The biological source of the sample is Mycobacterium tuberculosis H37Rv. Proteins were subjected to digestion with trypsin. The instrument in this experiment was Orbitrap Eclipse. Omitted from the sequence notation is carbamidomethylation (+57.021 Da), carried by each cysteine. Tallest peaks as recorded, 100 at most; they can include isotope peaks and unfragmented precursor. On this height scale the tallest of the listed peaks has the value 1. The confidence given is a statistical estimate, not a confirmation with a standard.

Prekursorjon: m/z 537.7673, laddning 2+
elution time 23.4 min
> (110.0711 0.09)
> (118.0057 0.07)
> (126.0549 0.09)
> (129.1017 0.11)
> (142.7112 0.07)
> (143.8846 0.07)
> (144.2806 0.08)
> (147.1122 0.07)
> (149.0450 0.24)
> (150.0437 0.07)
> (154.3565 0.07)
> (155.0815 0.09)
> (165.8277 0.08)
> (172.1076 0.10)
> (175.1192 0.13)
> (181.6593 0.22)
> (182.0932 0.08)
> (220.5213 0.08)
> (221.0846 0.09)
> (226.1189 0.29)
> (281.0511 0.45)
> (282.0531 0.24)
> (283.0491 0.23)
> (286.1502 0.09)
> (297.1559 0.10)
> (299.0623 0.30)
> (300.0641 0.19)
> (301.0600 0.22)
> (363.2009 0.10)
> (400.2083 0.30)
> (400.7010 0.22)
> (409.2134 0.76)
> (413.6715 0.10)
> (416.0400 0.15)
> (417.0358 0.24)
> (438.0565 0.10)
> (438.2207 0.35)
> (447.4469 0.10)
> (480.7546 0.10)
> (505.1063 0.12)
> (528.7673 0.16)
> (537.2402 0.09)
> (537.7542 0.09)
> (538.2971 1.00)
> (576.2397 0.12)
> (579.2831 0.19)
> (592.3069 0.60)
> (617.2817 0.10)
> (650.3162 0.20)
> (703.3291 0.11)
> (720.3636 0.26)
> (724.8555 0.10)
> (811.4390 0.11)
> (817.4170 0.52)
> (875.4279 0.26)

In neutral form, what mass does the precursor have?
It comes to 1073.520 Da, via (m/z − 1.00728) × 2.

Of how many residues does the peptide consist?
The peptide has 10 residues.

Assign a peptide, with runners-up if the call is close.
QAPQAPSTM[+15.9949]K
Probability: 99%

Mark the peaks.
438.2207 (y8++); 875.4279 (y8+); 650.3162 (y6+); 579.2831 (y5+); 528.7673 (prec-H2O++); 129.1017 (y1-H2O+); 297.1559 (b3+); 172.1076 (a2+); 182.0932 (b2-H2O+); 147.1122 (y1+)

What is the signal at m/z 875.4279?
The annotation at m/z 875.4279 is y8+, which stands for the last 8 residues (PQAPSTMK), charge 1+.